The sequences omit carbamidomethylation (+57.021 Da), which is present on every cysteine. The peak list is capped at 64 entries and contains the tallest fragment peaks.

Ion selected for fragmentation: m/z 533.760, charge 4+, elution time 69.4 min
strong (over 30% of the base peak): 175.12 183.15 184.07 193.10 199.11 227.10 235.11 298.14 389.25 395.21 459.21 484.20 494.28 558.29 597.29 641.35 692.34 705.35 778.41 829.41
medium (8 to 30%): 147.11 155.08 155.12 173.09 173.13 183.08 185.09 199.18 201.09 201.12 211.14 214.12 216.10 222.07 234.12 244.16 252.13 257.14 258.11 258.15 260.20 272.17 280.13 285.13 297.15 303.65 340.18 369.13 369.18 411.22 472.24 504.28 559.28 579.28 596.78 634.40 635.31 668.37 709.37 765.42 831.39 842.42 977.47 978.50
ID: LPEAADFGTTSSLHFVHM[Oxidation]R [99%]
Calculated mass: 2131.0157 Da; Bond coverage: 8 of 18
Peak annotations: 597.29 b6 | 641.35 y5-CH4SO | 484.20 int PEAAD | 175.12 y1 | 778.41 y6-CH4SO | 395.21 y3-CH4SO | 298.14 int PEA | 494.28 y4-CH4SO | 705.35 y5 | 459.21 y3 | 183.15 a2 | 211.14 b2 | 258.11 int AAD | 369.18 int PEAA | 842.42 y6 | 340.18 b3 | 258.15 y2-CH4SO | 411.22 b4 | 579.28 b6-H2O | 280.13 int PEA-H2O

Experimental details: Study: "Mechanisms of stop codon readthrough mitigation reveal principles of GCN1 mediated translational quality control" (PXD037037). Species listed for the study: Caenorhabditis elegans and Homo sapiens. enzyme=trypsin. The measurements used Q Exactive HF as the mass spectrometer and HCD for fragmentation.